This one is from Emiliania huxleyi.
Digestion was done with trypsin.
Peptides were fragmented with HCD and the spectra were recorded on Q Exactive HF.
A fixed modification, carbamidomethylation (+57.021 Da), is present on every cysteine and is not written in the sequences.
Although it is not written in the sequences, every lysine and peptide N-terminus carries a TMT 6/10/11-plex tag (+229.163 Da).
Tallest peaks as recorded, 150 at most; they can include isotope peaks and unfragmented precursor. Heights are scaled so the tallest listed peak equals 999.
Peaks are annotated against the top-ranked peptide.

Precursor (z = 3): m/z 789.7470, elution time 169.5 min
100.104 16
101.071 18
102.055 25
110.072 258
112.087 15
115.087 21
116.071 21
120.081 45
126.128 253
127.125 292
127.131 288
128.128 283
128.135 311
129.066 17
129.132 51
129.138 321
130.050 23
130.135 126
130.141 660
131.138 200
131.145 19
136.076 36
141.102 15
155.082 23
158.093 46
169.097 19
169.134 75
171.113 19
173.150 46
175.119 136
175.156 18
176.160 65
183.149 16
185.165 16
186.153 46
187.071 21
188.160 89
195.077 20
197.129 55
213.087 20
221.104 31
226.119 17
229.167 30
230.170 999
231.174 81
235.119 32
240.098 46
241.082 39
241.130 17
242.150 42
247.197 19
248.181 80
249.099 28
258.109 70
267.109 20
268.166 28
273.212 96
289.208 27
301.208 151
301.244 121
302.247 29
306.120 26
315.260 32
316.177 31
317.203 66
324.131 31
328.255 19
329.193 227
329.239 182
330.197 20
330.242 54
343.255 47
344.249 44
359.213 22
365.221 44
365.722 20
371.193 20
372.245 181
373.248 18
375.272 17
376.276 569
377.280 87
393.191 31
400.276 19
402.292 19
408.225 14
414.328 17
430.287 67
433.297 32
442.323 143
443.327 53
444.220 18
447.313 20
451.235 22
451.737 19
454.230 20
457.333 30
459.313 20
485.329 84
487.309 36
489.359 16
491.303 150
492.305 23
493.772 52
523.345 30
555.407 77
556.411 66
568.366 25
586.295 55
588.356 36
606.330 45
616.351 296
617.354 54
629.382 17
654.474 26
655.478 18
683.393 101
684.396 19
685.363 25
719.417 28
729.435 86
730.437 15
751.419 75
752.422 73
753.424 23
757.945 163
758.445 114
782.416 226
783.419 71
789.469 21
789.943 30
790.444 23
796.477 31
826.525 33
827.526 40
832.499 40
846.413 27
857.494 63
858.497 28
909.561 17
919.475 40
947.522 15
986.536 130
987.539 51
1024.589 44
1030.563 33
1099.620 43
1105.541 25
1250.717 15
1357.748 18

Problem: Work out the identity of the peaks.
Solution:
y1	175.119
y3	393.191
y8	846.413
b1	317.203
b2	430.287
b3	487.309
b4	616.351
b5	729.435
b6	857.494
b7	986.536
b8	1099.620
y1-NH3	158.093
y3-CH4SO	329.193
y4-CH4SO	444.220
y6-CH4SO	586.295
y7-CH4SO	685.363
y8-CH4SO	782.416
y9-CH4SO	919.475
y11-CH4SO	1105.541
a1	289.208
a2	402.292
a3	459.313
a4	588.356
immonium Q	101.071
immonium E	102.055
immonium H	110.072
immonium R-NH3	112.087
cleaved tag	230.170
reporter	126.128
reporter	127.125
reporter	127.131
reporter	128.128
reporter	128.135
reporter	129.132
reporter	129.138
reporter	130.135
reporter	130.141
reporter	131.138
reporter	131.145
cleaved tag iso1	231.174
y3-CH4SO iso1	330.197
b4 iso1	617.354
b5 iso1	730.437
y8-CH4SO iso1	783.419
b6 iso1	858.497
b7 iso1	987.539

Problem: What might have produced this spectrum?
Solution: SIGELQELVGEHPVAADAM[Oxidation]R, 99%
Likely interfering peptide: VLLVGDPYDK/2 at m/z 788.97, with y1 376.276, b2 442.323, y2 491.303, b3 555.407, b4 654.474, y4 751.419, b6 826.525